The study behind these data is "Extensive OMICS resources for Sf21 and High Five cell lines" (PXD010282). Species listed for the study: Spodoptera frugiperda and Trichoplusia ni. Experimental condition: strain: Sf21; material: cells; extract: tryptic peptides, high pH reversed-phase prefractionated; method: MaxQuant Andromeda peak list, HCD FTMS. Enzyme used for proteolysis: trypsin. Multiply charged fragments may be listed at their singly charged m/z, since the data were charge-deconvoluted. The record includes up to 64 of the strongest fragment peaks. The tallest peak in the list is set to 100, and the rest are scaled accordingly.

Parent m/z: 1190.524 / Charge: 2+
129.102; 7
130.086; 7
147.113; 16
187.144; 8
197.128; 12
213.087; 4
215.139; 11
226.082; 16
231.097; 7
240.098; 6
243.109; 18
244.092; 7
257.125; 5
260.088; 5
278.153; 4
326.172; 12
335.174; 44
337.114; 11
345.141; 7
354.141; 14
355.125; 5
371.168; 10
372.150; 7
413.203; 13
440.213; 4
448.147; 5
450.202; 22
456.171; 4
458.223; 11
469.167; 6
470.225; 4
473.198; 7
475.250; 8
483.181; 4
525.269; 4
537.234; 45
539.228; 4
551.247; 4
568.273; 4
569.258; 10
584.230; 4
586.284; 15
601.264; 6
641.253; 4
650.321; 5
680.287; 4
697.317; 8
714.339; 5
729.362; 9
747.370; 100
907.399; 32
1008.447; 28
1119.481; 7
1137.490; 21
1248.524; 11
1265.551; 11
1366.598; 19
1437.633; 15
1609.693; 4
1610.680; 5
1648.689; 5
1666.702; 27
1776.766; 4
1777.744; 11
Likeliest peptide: LTENQQGGDATQETC(+57.02)PLSDGMK (high)
Chemical formula: C94H154N28O40S2
Theoretical neutral mass: 2379.0319 Da
Matched intensity: 90%
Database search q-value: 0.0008
Residues whose order the peaks leave open: L1-T2, E3-N4, G8-D9
Peak assignments:
129.10  y1-H2O
130.09  y1-NH3
147.11  y1
187.14  a2
197.13  b2-H2O
213.09  internal TE-H2O
215.14  b2
226.08  internal EN-H2O
231.10  internal TE
243.11  internal NQ
244.09  internal EN
257.13  internal QQ
260.09  internal SDG
278.15  y2
326.17  b3-H2O
335.17  y3
345.14  internal TEN
354.14  internal ENQ-H2O
371.17  internal NQQ
372.15  internal ENQ
413.20  internal PLSD
440.21  b4-H2O
450.20  y4
458.22  b4
470.23  internal PLSDG
473.20  internal TENQ
537.23  y5
568.27  b5-H2O
569.26  b5-NH3
586.28  b5
601.26  internal PLSDGM
650.32  y6
697.32  b6-NH3
714.34  b6
729.36  y7-H2O
747.37  y7
907.40  y8
1008.45  y9
1119.48  y10-H2O
1137.49  y10
1248.52  y11-NH3
1265.55  y11
1366.60  y12
1437.63  y13
1609.69  y15
1648.69  y16-H2O
1666.70  y16
1776.77  y17-H2O
1777.74  y17-NH3